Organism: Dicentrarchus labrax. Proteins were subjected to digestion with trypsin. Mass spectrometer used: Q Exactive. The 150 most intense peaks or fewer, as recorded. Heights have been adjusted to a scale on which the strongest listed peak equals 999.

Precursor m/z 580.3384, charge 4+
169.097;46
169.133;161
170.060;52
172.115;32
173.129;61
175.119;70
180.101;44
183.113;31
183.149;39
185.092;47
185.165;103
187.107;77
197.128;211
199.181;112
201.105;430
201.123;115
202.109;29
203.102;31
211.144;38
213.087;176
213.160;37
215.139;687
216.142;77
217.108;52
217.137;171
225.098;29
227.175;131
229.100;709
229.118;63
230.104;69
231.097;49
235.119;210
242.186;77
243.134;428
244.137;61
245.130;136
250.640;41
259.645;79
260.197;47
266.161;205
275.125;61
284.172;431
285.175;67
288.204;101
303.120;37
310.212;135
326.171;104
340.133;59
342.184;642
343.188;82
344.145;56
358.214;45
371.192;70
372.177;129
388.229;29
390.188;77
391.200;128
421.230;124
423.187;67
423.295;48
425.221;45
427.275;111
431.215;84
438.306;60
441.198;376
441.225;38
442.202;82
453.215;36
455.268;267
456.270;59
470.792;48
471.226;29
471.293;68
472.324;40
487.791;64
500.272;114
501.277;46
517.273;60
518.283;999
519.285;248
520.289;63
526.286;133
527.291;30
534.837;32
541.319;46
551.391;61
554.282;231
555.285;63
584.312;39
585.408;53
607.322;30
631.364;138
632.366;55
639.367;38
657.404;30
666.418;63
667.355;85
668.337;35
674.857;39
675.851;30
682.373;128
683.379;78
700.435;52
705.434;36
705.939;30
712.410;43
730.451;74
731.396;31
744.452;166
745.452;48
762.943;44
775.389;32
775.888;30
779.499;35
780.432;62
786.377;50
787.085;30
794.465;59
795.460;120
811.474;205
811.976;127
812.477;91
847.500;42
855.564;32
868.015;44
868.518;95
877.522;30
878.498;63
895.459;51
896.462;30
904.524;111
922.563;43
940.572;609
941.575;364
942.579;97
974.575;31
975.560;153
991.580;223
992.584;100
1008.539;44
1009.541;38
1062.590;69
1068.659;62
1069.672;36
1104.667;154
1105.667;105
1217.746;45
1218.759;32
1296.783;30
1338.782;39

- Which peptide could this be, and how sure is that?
    IEPMILPDLDLKPVLIPHHK 99%

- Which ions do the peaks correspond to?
  y2 +HK at 284.172 | y3 +H at 421.230 | y4 +P at 518.283 | y4^2+ at 259.645 | y5 +I at 631.364 | y6 +L at 744.452 | y8 +PV at 940.572 | y8^2+ at 470.792 | y9 +K at 1068.659 | y9^2+ at 534.837 | y11 +DL at 1296.783 | y12^2+ +L at 705.434 | y13^2+ +D at 762.943 | y14^2+ +P at 811.474 | y14^3+ at 541.319 | y15^2+ +L at 868.015 | b2 +IE at 243.134 | b4 +PM at 471.226 | b5 +I at 584.312 | y2-H2O at 266.161 | y4-H2O at 500.272 | b4-H2O at 453.215 | a2 at 215.139 | PVL internal at 310.212 | LPD internal at 326.171 | PMI internal at 342.184 | DLD internal at 344.145 | MIL internal at 358.214 | PHH internal at 372.177 | PVLI internal at 423.295 | LKPV internal at 438.306 | PDLD internal at 441.198 | PMIL internal at 455.268 | PDLDL internal at 554.282 | PVLIPH internal at 657.404 | PDLDLK internal at 682.373 | a2 isotope at 216.142 | b2 isotope at 244.137 | y2 isotope at 285.175 | PMI internal isotope at 343.188 | PDLD internal isotope at 442.202 | PMIL internal isotope at 456.270 | y4-H2O isotope at 501.277 | y4 isotope at 519.285 | y4 2nd isotope at 520.289 | PDLDL internal isotope at 555.285 | y5 isotope at 632.366 | PDLDLK internal isotope at 683.379 | y12^2+ isotope at 705.939 | y6 isotope at 745.452 | y14^2+ isotope at 811.976 | y14^2+ 2nd isotope at 812.477 | y8 isotope at 941.575 | y8 2nd isotope at 942.579 | y9 isotope at 1069.672

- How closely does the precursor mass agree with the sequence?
  m/z (calc) = 580.3381; error = +0.6 ppm.

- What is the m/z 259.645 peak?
  The signal at m/z 259.645 corresponds to y4^2+, namely the last 4 residues (PHHK), charge 2+.

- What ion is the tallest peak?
  The peak at m/z 518.283 is assigned to y4, which represents the last 4 residues (PHHK), charge 1+.

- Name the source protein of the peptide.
  SEC23 interacting protein (sec23ip, A0A8C4E8B8), residues 805 to 824.